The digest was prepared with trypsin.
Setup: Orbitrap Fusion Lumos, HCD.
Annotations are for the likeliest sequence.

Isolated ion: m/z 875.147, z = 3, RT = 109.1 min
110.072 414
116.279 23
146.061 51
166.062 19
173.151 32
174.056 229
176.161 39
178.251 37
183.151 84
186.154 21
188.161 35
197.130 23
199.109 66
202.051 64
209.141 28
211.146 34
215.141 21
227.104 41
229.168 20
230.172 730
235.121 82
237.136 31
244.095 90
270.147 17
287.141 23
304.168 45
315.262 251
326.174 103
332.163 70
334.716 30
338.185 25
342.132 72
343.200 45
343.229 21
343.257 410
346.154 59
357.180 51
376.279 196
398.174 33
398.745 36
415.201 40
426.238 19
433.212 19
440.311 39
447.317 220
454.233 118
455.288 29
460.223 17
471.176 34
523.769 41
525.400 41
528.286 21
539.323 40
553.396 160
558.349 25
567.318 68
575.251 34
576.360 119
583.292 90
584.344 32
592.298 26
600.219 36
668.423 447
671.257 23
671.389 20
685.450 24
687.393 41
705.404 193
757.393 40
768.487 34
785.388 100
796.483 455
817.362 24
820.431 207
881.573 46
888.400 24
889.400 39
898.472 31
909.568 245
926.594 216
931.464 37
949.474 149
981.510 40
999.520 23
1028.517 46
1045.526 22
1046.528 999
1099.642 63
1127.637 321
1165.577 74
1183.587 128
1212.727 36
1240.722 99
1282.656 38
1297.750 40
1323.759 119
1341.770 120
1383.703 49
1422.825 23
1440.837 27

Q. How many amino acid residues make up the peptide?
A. Peptide length = 18 residues.

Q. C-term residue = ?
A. Lysine [K].

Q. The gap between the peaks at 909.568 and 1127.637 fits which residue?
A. That is a gap of 218.069, so it matches tryptophan (W) with dioxidation (residue mass 218.069).

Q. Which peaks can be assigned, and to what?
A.
immonium H	110.07
internal PI-28	183.15
internal IT-18	197.13
internal PE-28	199.11
internal VH-28	209.14
internal PI	211.15
internal IT	215.14
internal PE	227.10
whole tag	230.17
internal HP	235.12
internal VH	237.14
internal DQ	244.10
internal LW(+31.99)-28	304.17
a1	315.26
internal PID	326.17
internal LW(+31.99)	332.16
internal TVH	338.19
internal PED	342.13
b1	343.26
internal IDQ	357.18
y1	376.28
internal W(+31.99)IT-18	415.20
internal W(+31.99)IT	433.21
b2	440.31
y2	447.32
internal PIDQ	454.23
internal QLW(+31.99)	460.22
internal PEDE	471.18
y7^2+	523.77
a3	525.40
b3	553.40
y3-18	558.35
internal PIDQL	567.32
internal DQLW(+31.99)	575.25
y3	576.36
y8-18^2+	583.29
y8^2+	592.30
internal PEDEE	600.22
b4	668.42
internal PEDEEA	671.26
y4-18	687.39
y4	705.40
a5	768.49
internal PIDQLW(+31.99)	785.39
b5	796.48
y5	820.43
a6	881.57
b6	909.57
y6-18	931.46
y6	949.47
y7-18	1028.52
y7	1046.53
a7	1099.64
b7	1127.64
y8-18	1165.58
y8	1183.59
a8	1212.73
b8	1240.72
y9	1282.66
b9-18	1323.76
b9	1341.77
y10	1383.70
b10-18	1422.83
b10	1440.84

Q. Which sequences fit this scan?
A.
- (+229.16)-LPIDQLW(+31.99)ITVHPEDEEAK(+229.16), probability 0.90